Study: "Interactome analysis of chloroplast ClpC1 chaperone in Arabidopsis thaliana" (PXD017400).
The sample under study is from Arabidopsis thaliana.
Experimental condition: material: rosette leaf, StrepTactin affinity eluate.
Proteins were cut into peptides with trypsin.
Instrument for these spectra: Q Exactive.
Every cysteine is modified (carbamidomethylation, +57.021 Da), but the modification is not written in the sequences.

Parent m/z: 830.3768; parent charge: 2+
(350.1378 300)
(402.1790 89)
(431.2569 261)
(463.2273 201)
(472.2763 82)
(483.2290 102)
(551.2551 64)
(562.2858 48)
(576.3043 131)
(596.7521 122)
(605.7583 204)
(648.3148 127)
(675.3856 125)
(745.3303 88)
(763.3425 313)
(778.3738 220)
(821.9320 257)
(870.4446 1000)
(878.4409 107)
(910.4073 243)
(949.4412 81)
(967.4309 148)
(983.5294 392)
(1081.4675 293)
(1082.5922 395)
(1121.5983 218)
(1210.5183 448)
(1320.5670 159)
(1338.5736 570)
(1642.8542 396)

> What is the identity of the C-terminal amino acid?
Phenylalanine (F).

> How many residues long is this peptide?
Its length is 14 residues.

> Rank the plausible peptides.
YHTVFDFGNEQVGF
Posterior probability: 99%

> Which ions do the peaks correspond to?
- b3, 402.1790
- b4-H2O, 483.2290
- b10-H2O^2, 596.7521
- b10^2, 605.7583
- b5, 648.3148
- b6-H2O, 745.3303
- b6, 763.3425
- b7, 910.4073
- b8, 967.4309
- b9, 1081.4675
- b10, 1210.5183
- b11-H2O, 1320.5670
- b11, 1338.5736

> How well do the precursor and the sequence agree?
Against the calculated m/z of 830.3755, the error is +1.5 ppm.

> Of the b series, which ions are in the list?
b3, b5, b6, b7, b8, b9, b10 and b11.